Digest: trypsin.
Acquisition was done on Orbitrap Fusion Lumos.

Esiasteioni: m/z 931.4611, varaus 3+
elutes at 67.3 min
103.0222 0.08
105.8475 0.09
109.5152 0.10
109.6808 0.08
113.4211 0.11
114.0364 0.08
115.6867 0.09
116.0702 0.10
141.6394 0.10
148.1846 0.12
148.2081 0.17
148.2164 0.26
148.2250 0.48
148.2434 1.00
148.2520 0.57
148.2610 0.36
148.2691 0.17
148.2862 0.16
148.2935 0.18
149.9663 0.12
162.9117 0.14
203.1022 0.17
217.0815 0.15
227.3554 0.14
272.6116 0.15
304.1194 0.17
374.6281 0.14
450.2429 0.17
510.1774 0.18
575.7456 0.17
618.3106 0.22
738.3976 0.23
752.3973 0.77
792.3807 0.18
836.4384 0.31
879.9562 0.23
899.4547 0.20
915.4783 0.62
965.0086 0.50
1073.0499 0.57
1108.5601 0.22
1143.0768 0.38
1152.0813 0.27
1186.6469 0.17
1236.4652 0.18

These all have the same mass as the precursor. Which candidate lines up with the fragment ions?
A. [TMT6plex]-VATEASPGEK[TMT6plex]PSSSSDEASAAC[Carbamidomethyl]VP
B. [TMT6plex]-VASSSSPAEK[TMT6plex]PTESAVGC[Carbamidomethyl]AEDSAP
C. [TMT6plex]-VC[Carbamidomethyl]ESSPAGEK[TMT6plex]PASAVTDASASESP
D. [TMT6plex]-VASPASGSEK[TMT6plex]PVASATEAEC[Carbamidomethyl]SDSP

[TMT6plex]-VC[Carbamidomethyl]ESSPAGEK[TMT6plex]PASAVTDASASESP, candidate C. Ion matches (b and y): 1 for A, 1 for B, 12 for C and 2 for D.

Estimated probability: 0.99
Fragment annotation: 116.07 y1; 203.10 y2; 217.08 ES internal; 618.31 b3; 752.40 b10^2; 792.38 b5; 836.44 b12^2; 879.96 b13^2; 915.48 b14^2; 965.01 b15^2; 1073.05 b17^2; 1108.56 b18^2; 1143.08 b19-H2O^2; 1152.08 b19^2